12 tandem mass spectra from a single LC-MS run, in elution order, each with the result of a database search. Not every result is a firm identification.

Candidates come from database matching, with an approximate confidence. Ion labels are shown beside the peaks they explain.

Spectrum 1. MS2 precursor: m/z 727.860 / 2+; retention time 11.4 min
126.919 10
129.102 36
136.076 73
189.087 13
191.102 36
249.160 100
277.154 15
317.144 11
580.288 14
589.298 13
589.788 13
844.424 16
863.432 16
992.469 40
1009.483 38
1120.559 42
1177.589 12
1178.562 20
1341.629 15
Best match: no confident match

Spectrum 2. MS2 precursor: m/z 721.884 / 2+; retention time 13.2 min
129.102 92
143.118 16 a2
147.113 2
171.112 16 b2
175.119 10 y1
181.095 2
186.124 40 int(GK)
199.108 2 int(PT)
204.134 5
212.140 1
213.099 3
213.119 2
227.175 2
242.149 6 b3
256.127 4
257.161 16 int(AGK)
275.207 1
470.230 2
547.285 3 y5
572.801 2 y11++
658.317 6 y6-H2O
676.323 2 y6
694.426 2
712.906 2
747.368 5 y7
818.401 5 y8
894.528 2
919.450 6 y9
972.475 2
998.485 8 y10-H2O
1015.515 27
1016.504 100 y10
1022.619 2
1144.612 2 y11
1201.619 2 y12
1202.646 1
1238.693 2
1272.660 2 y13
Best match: AVAGKPTAAEATAQ[Deamidated]R (95%)

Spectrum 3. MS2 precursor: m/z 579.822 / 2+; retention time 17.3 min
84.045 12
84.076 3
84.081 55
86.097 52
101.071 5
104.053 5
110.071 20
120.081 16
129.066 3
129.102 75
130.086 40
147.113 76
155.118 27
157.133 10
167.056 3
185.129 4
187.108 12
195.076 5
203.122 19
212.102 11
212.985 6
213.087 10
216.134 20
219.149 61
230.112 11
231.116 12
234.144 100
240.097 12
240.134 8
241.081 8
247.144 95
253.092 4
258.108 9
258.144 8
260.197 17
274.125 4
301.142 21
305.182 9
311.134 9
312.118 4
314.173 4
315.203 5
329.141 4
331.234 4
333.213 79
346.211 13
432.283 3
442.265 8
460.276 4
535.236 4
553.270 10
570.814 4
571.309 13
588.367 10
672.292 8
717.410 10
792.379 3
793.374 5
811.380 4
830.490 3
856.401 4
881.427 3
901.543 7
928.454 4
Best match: no peptide assigned

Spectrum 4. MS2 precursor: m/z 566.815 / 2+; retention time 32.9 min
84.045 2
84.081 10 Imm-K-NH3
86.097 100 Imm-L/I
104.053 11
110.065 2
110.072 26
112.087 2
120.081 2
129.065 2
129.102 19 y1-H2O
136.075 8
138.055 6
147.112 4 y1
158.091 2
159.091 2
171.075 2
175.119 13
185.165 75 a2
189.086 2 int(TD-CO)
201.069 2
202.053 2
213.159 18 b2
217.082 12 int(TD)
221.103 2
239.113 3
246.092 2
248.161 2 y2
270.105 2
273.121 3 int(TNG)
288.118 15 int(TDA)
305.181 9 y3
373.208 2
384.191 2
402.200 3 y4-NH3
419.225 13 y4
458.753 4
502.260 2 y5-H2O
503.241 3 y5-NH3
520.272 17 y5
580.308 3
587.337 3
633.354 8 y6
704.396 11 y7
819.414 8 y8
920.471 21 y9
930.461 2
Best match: IVTDAITNGTK (99%)
Protein: Uncharacterized protein (HYPDE_38163, N0B6R8)

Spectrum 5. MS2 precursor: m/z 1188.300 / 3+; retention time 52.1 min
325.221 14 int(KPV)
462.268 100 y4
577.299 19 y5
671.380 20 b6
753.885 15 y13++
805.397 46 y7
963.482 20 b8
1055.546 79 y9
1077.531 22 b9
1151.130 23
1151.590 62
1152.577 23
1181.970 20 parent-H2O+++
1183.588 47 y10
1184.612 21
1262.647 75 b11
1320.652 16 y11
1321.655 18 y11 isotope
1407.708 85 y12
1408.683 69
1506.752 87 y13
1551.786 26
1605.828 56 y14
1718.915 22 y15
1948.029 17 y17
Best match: SQVTVRYENGKPVGVTQIVVSHQHIVEDLSSR at M+1 (90%)
Protein: Methionine adenosyltransferase (SAMN04488557_3453, A0A1I7NTQ4)

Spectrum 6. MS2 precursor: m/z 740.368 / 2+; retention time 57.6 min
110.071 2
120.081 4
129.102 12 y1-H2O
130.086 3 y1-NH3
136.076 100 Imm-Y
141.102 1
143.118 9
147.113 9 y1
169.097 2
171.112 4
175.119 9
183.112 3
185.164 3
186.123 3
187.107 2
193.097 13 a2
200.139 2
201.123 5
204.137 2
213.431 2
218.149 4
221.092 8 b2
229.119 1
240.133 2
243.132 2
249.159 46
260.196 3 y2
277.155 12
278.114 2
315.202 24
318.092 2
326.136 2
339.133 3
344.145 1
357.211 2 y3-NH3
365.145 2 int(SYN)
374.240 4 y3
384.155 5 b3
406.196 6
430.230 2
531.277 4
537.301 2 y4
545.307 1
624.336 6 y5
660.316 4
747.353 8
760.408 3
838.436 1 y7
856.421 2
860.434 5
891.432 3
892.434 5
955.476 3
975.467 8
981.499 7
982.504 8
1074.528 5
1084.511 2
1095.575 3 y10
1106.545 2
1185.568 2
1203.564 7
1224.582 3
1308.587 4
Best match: GYYLGSN[Deamidated]VSYNLK at M+1 (65%); or GYYLGSNVSYNLK at M+2 (25%)
Either deamidation, or the instrument picked a heavier isotope.

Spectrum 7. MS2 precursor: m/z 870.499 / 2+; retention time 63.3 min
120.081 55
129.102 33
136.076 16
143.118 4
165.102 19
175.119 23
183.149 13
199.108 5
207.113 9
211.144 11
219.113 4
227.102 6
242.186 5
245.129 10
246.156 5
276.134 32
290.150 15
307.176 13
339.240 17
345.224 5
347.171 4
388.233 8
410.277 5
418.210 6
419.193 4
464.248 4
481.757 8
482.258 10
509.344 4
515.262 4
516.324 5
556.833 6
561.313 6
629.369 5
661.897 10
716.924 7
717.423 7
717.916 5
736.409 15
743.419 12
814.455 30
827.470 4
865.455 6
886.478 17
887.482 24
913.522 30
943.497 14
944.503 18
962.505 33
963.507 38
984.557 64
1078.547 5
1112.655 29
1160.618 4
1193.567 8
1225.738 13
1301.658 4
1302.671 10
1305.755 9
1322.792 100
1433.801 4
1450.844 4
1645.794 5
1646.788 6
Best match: unknown

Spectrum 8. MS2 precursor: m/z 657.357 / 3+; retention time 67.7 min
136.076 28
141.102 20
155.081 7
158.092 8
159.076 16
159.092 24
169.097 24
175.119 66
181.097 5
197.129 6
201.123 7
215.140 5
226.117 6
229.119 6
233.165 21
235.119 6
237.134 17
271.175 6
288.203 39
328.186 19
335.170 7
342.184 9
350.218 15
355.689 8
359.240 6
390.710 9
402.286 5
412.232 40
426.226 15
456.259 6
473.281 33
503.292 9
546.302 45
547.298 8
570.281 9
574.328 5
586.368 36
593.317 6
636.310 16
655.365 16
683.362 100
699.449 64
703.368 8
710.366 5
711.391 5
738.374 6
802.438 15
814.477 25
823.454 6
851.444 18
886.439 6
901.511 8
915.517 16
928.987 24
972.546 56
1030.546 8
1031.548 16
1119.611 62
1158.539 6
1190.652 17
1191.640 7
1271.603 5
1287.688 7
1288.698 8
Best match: unidentified

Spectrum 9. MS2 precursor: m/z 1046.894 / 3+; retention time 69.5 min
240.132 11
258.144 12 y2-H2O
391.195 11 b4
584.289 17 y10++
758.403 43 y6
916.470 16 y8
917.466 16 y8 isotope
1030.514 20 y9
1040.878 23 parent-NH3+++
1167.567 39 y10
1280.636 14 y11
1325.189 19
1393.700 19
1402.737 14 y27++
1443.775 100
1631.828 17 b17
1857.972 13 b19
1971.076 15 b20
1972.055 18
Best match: GYIGVGSLGTRAEIAGELILHNGTPEQKEK at M+1 (90%)
Protein: Acyl-CoA dehydrogenase domain-containing protein (HYPDE_23628, N0B796)

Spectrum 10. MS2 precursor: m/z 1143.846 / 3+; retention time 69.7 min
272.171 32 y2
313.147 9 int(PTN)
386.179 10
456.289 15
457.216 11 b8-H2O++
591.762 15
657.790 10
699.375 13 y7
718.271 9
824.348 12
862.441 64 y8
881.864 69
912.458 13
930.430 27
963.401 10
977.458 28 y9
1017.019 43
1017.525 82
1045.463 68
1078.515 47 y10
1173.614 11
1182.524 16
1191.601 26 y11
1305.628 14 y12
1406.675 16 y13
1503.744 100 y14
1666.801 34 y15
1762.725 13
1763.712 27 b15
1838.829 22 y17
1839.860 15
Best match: DDRAPQFTDHC[Carbamidomethyl]FTGDYPTNLTDYGGE[Methyl]AVPR (25%)

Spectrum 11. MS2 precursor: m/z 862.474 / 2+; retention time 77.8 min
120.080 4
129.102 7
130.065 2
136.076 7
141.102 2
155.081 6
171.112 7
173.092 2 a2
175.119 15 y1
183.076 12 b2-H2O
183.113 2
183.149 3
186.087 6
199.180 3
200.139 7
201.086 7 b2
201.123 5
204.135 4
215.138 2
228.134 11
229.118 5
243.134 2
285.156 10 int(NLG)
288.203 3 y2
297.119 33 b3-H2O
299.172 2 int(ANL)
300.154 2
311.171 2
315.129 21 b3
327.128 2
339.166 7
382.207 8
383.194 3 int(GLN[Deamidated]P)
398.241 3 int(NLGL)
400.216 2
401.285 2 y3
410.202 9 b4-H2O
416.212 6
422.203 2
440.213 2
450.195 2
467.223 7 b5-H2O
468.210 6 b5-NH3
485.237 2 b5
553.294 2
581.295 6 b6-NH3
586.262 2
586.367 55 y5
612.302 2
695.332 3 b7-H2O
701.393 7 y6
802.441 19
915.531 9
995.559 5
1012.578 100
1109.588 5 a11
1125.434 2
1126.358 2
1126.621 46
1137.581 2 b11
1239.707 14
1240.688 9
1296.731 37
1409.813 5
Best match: EANLGLN[Deamidated]PIVDGQILR at M+1 (90%)
Protein: Ribosome-recycling factor (frr, A0A1I7NFZ5)

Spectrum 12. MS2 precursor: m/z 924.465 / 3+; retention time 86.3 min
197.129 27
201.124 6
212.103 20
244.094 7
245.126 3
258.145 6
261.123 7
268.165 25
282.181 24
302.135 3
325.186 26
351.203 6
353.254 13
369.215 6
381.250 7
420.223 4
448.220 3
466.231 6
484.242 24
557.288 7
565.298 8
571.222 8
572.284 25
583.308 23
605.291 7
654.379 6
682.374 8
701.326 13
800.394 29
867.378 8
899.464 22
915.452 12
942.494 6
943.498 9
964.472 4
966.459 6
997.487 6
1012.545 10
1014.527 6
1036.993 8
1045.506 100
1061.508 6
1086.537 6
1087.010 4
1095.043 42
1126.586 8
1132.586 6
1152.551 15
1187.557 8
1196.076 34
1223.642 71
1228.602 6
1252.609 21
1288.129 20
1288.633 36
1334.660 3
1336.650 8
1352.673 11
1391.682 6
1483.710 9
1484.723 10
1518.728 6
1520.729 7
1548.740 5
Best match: none found

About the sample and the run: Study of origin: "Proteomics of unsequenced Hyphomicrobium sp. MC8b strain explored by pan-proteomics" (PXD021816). The sample was obtained from Hyphomicrobium sp. MC8b. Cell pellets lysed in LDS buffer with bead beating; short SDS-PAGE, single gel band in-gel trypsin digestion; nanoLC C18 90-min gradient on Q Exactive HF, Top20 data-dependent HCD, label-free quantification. Recorded for this sample: strain: MC8b; material: cells; medium: mineral minimal medium; time: exponential phase; genome: PRJEB40967. Proteolysis was carried out with trypsin. Instrument for these spectra: Q Exactive HF.